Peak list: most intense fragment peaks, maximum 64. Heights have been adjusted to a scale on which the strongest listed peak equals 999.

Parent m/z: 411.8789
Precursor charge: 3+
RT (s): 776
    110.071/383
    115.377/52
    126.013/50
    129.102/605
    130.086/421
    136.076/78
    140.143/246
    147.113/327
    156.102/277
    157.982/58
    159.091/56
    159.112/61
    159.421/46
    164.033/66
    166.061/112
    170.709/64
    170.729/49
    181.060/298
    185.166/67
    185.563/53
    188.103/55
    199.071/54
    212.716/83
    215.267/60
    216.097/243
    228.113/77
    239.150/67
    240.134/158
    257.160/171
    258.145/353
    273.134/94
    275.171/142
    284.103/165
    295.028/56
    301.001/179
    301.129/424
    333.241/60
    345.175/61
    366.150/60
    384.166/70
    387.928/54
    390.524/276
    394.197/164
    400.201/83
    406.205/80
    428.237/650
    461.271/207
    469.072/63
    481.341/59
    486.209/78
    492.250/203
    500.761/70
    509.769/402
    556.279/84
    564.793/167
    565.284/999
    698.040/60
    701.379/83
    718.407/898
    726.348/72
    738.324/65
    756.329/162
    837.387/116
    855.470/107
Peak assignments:
y1 +K: 147.113
y2 +Q: 275.171
y4 +SV: 461.271
y6 +GK(lac): 718.407
y7 +H: 855.470
y7++: 428.237
y8++ +Y: 509.769
b2 +SQ: 216.097
y1-H2O: 129.102
y1-NH3: 130.086
y2-H2O: 257.160
y2-NH3: 258.145
y6-NH3: 701.379
y8-H2O++: 500.761
y9-H2O++: 564.793
y9-NH3++: 565.284
b2-NH3: 199.071
b6-NH3: 756.329
a2: 188.103
precursor-NH3+++: 406.205
int. YH-CO: 273.134
int. YH: 301.129
int. GK(lac)S: 345.175
int. QYHG: 486.209
H immonium: 110.071
Y immonium: 136.076
Sequence: SQYHGK(lac)SVQK [0.90]
Modifications: lactylation on K6
Formula: C53H84N16O18
Explained intensity: 65%
Backbone bonds with an ion: 6 of 9
Order taken from the database: S1-Q2, G5-K6, S7-V8

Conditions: Organism: Frankliniella sp. BIOUG14947-G11. The proteins were cleaved with trypsin. How were the spectra acquired? On Q Exactive HF, using HCD.